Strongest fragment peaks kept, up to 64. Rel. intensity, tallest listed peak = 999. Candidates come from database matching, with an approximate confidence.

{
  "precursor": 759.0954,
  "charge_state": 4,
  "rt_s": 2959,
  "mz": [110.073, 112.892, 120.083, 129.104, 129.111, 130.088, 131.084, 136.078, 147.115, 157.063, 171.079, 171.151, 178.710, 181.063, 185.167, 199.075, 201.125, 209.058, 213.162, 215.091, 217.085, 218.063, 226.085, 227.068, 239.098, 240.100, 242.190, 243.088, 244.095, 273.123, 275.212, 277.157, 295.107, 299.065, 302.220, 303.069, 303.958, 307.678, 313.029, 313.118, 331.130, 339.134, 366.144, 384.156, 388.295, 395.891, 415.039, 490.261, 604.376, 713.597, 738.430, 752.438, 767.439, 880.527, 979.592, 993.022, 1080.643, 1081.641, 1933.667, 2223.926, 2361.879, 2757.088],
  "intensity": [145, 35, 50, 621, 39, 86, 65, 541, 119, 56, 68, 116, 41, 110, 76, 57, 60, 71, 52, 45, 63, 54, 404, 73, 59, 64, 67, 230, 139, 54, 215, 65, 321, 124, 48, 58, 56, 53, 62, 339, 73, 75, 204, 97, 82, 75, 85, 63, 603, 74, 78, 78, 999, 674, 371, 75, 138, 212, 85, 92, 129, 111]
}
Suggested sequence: ENSANC(cam)PM(ox)MHQEHEELTVLYSELKK
Posterior probability: 45%
Runners-up: ENSANC(cam)PMM(ox)HQEHEELTVLYSELKK 45%
Protein match: Fc receptor-like protein 3 (FCRL3, Q96P31)
Fragment assignments (best match): 767.439 is y6 | 880.527 is y7 | 129.104 is y1-H2O | 604.376 is y5 | 136.078 is imm Y | 226.085 is b2-H2O | 979.592 is y8 | 313.118 is b3-H2O | 275.212 is y2 | 110.073 is imm H | 244.095 is b2 | 1080.643 is y9 | 147.115 is y1 | 384.156 is b4-H2O | 130.088 is y1-NH3 | 388.295 is y3 | 185.167 is internal-VL-CO | 331.130 is b3 | 227.068 is b2-NH3 | 242.190 is internal-LK | 277.157 is internal-LY | 217.085 is internal-SE | 201.125 is internal-TV | 199.075 is internal-SE-H2O | 273.123 is internal-NSA | 213.162 is internal-VL

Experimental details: The specimen is from Homo sapiens. The digestion used trypsin. The spectra were recorded with HCD fragmentation.